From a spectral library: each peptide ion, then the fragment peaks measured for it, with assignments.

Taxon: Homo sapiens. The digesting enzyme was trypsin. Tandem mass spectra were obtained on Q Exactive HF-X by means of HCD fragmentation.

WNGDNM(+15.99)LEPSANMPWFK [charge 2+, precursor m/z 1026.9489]
- 147.1125,14 y1
- 156.5935,7
- 158.0924,8
- 159.0917,48 immonium W
- 169.0945,7
- 170.0596,9
- 173.1282,14
- 175.0867,64
- 175.1187,39
- 183.1484,7
- 185.0912,8
- 185.1644,8
- 186.0872,21
- 187.0864,15
- 201.1230,9
- 213.1595,7
- 214.0969,7
- 225.5498,7
- 227.1028,7
- 284.1014,16 b2-NH3
- 284.1383,11
- 294.1797,22 y2
- 301.1208,9
- 304.1616,8
- 306.1595,48
- 316.1275,10
- 334.1544,57
- 339.1666,11
- 353.1718,7
- 357.2478,12
- 415.1964,8
- 423.1979,8
- 449.4623,7
- 463.1983,47
- 501.2061,7 int. PSANM
- 553.1614,7
- 562.2622,13
- 570.1932,10 b5-NH3
- 577.3135,75 y4
- 658.3880,19
- 708.3482,11 y5
- 717.2248,11 b6-NH3
- 754.2886,17
- 764.3714,11
- 773.4084,9
- 784.3336,8
- 822.3908,10 y6
- 860.4420,26
- 867.3748,18
- 877.9305,10
- 893.4212,9 y7
- 959.3443,7 b8-NH3
- 966.4431,10
- 975.4689,7
- 980.4533,12 y8
- 1018.4770,8
- 1018.9783,15
- 1019.4801,26
- 1032.4983,75
- 1037.4316,9
- 1060.4929,9 y9-NH3
- 1061.5270,7
- 1077.5192,100 y9
- 1093.5151,26
- 1094.4982,16
- 1095.4990,17
- 1131.5645,38
- 1132.5522,21
- 1158.5437,8
- 1159.5092,8
- 1202.5323,10
- 1203.5613,7
- 1206.5513,24 y10
- 1222.5435,8
- 1259.0706,10
- 1259.5538,10
- 1272.5533,7
- 1294.6189,7
- 1295.6267,11
- 1308.6238,8
- 1313.5861,7
- 1319.6251,15 y11
- 1321.6157,7
- 1373.6079,8
- 1402.6793,7 y12-CH4SO
- 1408.5598,7
- 1409.2788,7
- 1409.6561,8
- 1428.6239,10
- 1429.6372,14
- 1455.7207,8
- 1466.6678,10 y12
- 1649.7502,18
- 1650.7799,35
- 1651.7477,14
- 1765.7771,7
- 1797.7452,34
- 1798.3202,8
- 2028.9413,9
- 2034.0929,7
Confidence: confident, 99%